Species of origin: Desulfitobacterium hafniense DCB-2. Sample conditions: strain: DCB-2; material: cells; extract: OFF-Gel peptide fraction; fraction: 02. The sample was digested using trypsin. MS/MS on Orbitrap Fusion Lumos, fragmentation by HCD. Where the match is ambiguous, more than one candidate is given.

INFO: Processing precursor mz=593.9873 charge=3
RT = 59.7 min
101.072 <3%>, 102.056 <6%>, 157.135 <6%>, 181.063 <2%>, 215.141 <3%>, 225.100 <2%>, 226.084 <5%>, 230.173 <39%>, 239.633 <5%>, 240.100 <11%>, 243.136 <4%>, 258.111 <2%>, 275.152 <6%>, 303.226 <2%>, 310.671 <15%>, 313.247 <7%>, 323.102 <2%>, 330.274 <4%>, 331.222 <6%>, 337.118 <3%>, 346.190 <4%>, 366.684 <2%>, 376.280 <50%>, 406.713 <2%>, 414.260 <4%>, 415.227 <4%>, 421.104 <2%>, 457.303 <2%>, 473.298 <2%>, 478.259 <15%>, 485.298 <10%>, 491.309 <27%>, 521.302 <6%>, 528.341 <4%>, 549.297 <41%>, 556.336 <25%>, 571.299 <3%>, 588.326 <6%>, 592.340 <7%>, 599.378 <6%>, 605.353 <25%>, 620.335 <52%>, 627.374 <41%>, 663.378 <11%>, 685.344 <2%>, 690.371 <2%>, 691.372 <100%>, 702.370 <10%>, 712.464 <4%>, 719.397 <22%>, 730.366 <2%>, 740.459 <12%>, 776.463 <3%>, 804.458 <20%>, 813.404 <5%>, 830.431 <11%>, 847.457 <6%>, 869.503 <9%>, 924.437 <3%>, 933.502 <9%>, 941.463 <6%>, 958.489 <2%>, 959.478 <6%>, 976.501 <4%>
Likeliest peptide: [TMT6plex]-TM[Oxidation]AAAIEQNNDK[TMT6plex]
Match confidence: very high
Modifications: a TMT 6/10/11-plex tag on the N-terminus, oxidation on M2 and a TMT 6/10/11-plex tag on K12; Theoretical neutral mass: 1778.9238 Da; Intensity explained: 85%; Bond coverage: 11 of 11; Source protein: Proline--tRNA ligase (proS, B8FR28); Position in protein: 450-461; Stretches of unproven order: none
Matched peaks:
101.072 <3%> immonium Q, 102.056 <6%> immonium E, 157.135 <6%> unknown, 181.063 <2%> unknown, 215.141 <3%> internal-IE-CO, 225.100 <2%> unknown, 226.084 <5%> unknown, 230.173 <39%> whole tag, 239.633 <5%> unknown, 240.100 <11%> internal-EQ-H2O, 243.136 <4%> internal-IE, 258.111 <2%> internal-EQ, 275.152 <6%> unknown, 303.226 <2%> a1, 310.671 <15%> unknown, 313.247 <7%> unknown, 323.102 <2%> unknown, 330.274 <4%> unknown, 331.222 <6%> b1, 337.118 <3%> unknown, 346.190 <4%> unknown, 366.684 <2%> unknown, 376.280 <50%> y1, 406.713 <2%> unknown, 414.260 <4%> b2-CH4SO, 415.227 <4%> y5-H2O²⁺, 421.104 <2%> unknown, 457.303 <2%> unknown, 473.298 <2%> y2-H2O, 478.259 <15%> b2, 485.298 <10%> b3-CH4SO, 491.309 <27%> y2, 521.302 <6%> a3, 528.341 <4%> unknown, 549.297 <41%> b3, 556.336 <25%> b4-CH4SO, 571.299 <3%> unknown, 588.326 <6%> y3-NH3, 592.340 <7%> a4, 599.378 <6%> unknown, 605.353 <25%> y3, 620.335 <52%> b4, 627.374 <41%> b5-CH4SO, 663.378 <11%> a5, 685.344 <2%> unknown, 690.371 <2%> unknown, 691.372 <100%> b5, 702.370 <10%> y4-NH3, 712.464 <4%> unknown, 719.397 <22%> y4, 730.366 <2%> unknown, 740.459 <12%> b6-CH4SO, 776.463 <3%> a6, 804.458 <20%> b6, 813.404 <5%> unknown, 830.431 <11%> y5-NH3, 847.457 <6%> y5, 869.503 <9%> b7-CH4SO, 924.437 <3%> unknown, 933.502 <9%> b7, 941.463 <6%> unknown, 958.489 <2%> y6-H2O, 959.478 <6%> y6-NH3, 976.501 <4%> y6